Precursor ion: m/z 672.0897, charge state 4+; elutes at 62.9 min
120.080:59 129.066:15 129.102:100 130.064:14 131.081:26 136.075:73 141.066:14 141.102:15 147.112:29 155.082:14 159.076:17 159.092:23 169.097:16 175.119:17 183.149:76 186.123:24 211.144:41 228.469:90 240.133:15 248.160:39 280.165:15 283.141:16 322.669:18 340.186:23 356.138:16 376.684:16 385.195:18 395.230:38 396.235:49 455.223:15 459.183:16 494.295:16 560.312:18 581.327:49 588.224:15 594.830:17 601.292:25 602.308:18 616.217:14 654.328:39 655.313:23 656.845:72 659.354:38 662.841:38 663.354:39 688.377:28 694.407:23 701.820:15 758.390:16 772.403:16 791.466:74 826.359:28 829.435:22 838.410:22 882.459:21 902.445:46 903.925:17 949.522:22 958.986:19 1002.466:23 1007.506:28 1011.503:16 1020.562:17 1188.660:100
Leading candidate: GTGKEQAPLEMSMHPAASAPLSVFTK
ID confidence: very high
Lower-ranked matches: n/a
Calculated mass: 2684.3302 Da | Intensity explained: 65% | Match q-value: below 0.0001 | Order not fixed by the main ion series: G1-T2, G3-Q6, S12-M13, P15-A16, S18-A19
What each peak is:
120.080 59 imm F
129.066 15 ?
129.102 100 y1-18
130.064 14 ?
131.081 26 a2
136.075 73 ?
141.066 14 b2-18
141.102 15 internal AP-28
147.112 29 y1
155.082 14 ?
159.076 17 b2
159.092 23 ?
169.097 16 internal AP
175.119 17 ?
183.149 76 internal PL-28
186.123 24 internal GK
211.144 41 internal PL
228.469 90 ?
240.133 15 internal PAA
248.160 39 y2
280.165 15 ?
283.141 16 ?
322.669 18 ?
340.186 23 internal PLE
356.138 16 internal SMH
376.684 16 b8-17(2+)
385.195 18 b8(2+)
395.230 38 y3
396.235 49 y7(2+)
455.223 15 b5-18
459.183 16 ?
494.295 16 y4
560.312 18 ?
581.327 49 y5
588.224 15 ?
594.830 17 y12(2+)
601.292 25 b6
602.308 18 ?
616.217 14 ?
654.328 39 b7-18
655.313 23 b7-17
656.845 72 ?
659.354 38 ?
662.841 38 ?
663.354 39 y13(2+)
688.377 28 ?
694.407 23 y6
701.820 15 ?
758.390 16 ?
772.403 16 y15(2+)
791.466 74 y7
826.359 28 ?
829.435 22 ?
838.410 22 ?
882.459 21 b9
902.445 46 y17(2+)
903.925 17 b18-17(2+)
949.522 22 y9
958.986 19 y18(2+)
1002.466 23 ?
1007.506 28 y19(2+)
1011.503 16 b10
1020.562 17 y10
1188.660 100 y12

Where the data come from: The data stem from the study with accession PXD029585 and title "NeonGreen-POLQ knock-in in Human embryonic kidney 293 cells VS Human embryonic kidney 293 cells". The sample material stems from Homo sapiens. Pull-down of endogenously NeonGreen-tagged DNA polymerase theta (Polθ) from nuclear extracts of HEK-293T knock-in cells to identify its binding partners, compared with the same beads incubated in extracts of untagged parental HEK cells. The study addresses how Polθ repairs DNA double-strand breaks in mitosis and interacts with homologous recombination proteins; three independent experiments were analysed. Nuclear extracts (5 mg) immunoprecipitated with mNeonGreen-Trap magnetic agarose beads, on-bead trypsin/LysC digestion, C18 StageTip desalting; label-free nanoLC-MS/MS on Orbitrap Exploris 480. Conditions of this sample: strain: HEK-293T; material: nuclear extract; extract: mNeonGreen-Trap immunoprecipitation. Digestion was done with trypsin. Spectra from Orbitrap Exploris 480, fragmentation method HCD.